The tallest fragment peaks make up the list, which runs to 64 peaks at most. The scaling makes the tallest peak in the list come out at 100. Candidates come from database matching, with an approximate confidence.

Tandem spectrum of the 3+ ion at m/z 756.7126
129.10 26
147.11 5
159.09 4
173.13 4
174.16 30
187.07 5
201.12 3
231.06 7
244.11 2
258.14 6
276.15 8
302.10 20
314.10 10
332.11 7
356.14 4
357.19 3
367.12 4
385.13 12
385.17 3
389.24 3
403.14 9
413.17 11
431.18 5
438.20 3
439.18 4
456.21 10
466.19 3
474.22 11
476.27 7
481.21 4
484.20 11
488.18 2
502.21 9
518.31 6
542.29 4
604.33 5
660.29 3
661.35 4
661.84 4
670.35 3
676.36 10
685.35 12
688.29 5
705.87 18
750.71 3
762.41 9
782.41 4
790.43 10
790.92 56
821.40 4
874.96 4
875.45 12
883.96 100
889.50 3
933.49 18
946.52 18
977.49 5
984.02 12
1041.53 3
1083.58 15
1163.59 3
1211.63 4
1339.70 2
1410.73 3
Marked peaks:
y1+ +K 147.11
y2+ +E 276.15
y3+ +I 389.24
y4+ +S 476.27
y5+ +Q 604.33
y7+ +SV 790.43
y8+ +V 889.50
y9+ +G 946.52
y10+ +H 1083.58
y10++ 542.29
y11+ +Q 1211.63
y12+ +Q 1339.70
y12++ 670.35
y13+ +A 1410.73
y13++ 705.87
y14++ +L 762.41
y15++ +G 790.92
y16++ +W 883.96
y17++ +V 933.49
y18++ +T 984.02
y19++ +D 1041.53
b2+ +AN[Deamidated] 187.07
b3+ +D 302.10
b4+ +T 403.14
b5+ +V 502.21
b6+ +W 688.29
y1-H2O+ 129.10
y2-H2O+ 258.14
y12-H2O++ 661.35
y12-NH3++ 661.84
y15-NH3++ 782.41
y16-H2O++ 874.96
y16-NH3++ 875.45
b4-H2O+ 385.13
b5-H2O+ 484.20
a5+ 474.22
a6+ 660.29
precursor-H2O+++ 750.71
internal TV-CO 173.13
internal TV 201.12
internal N[Deamidated]D 231.06
internal WG 244.11
internal N[Deamidated]DT-H2O 314.10
internal N[Deamidated]DT 332.11
internal WGL 357.19
internal N[Deamidated]DTV 431.18
imm. W 159.09
Interpretation: AN[Deamidated]DTVWGLAQQHGVSVQSIEK [firm, 98%]
Theoretical neutral mass: 2267.1182 Da
Intensity explained: 81%
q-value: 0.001
Observed mass: 2267.116 Da
Order taken from the database: A1-N2, S15-V16

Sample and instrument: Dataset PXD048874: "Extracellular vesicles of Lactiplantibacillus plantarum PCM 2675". Recorded for this sample: organism: Lactiplantibacillus plantarum; strain: PCM 2675; material: extracellular vesicles; medium: MRS agar. The digestion used trypsin. For these measurements the instrument was Q Exactive HF.